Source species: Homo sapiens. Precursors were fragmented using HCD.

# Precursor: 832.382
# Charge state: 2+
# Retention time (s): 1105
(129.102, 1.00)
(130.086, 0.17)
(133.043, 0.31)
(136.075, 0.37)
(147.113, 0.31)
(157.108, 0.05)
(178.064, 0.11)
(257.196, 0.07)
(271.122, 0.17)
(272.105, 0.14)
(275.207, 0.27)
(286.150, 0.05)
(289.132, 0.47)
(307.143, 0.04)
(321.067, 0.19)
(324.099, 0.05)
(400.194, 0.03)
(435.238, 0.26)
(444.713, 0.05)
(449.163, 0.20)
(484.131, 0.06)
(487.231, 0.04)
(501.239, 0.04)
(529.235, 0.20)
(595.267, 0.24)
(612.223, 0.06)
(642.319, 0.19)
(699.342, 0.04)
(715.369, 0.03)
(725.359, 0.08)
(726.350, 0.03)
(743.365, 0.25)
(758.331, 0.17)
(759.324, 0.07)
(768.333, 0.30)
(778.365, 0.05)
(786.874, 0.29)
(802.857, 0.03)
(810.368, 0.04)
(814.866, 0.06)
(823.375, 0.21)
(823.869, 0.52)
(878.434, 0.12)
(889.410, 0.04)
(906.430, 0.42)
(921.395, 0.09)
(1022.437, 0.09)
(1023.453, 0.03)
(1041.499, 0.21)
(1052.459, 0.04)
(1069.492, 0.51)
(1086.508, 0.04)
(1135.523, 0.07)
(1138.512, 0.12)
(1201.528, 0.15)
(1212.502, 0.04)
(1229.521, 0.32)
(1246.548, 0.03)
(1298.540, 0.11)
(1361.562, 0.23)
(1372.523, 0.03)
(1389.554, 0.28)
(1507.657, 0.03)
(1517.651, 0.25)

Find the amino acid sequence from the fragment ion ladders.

Precursor (2+) at m/z 832.382: neutral mass 1662.749 Da.

Stepping through the y ions from the C-terminus, beginning from water plus a proton (19.018):
y1 147.113: +128.095 = K
y2 275.207: +128.094 = K
y3 435.238: +160.031 = C(+57.02)
y4 595.267: +160.029 = C(+57.02)
y5 758.331: +163.064 = Y
y6 921.395: +163.064 = Y
y7 1022.437: +101.042 = T
y8 1135.523: +113.086 = L/I
y(n) 1507.657: +372.134 = an unresolved gap
End of the y ladder to MH+: 156.10 = R

b series, N-terminal end first, starting from the mass of a proton (1.007):
b2 286.150: +285.143 = tentatively E + R, or V + W, order unknown
b3 400.194: +114.044 = N
b4 529.235: +129.041 = E
b5 642.319: +113.084 = L/I
b6 743.365: +101.046 = T
b7 906.430: +163.065 = Y
b8 1069.492: +163.062 = Y
b9 1229.521: +160.029 = C(+57.02)
b10 1389.554: +160.033 = C(+57.02)
b11 1517.651: +128.097 = K
Remaining mass between the last b ion and MH+ - H2O: 128.10 = K

From b 286.150, y 1507.657 and the neutral mass: 129.04 = E

The match is RENELTYYC(cam)C(cam)KK (calculated mass 1662.749 Da). The masses do not tell L from I, so that choice is not read from the ladders.

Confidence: 0.99
Fragment annotation:
  129.10 y1-18
  130.09 y1-17
  133.04 imm. C(cam)
  136.08 imm. Y
  147.11 y1
  257.20 y2-18
  275.21 y2
  286.15 b2
  289.13 int(C(cam)K)
  321.07 int(C(cam)C(cam))
  324.10 int(YC(cam))
  400.19 b3
  435.24 y3
  444.71 b7-18^2
  449.16 int(C(cam)C(cam)K)
  484.13 int(YC(cam)C(cam))
  501.24 a4
  529.24 b4
  595.27 y4
  612.22 int(YC(cam)C(cam)K)
  642.32 b5
  715.37 a6
  725.36 b6-18
  743.37 b6
  758.33 y5
  759.32 b11^2
  823.38 precursor-18^2
  823.87 precursor-17^2
  878.43 a7
  889.41 b7-17
  906.43 b7
  921.40 y6
  1022.44 y7
  1041.50 a8
  1052.46 b8-17
  1069.49 b8
  1135.52 y8
  1201.53 a9
  1212.50 b9-17
  1229.52 b9
  1246.55 y9-18
  1361.56 a10
  1372.52 b10-17
  1389.55 b10
  1507.66 y11
  1517.65 b11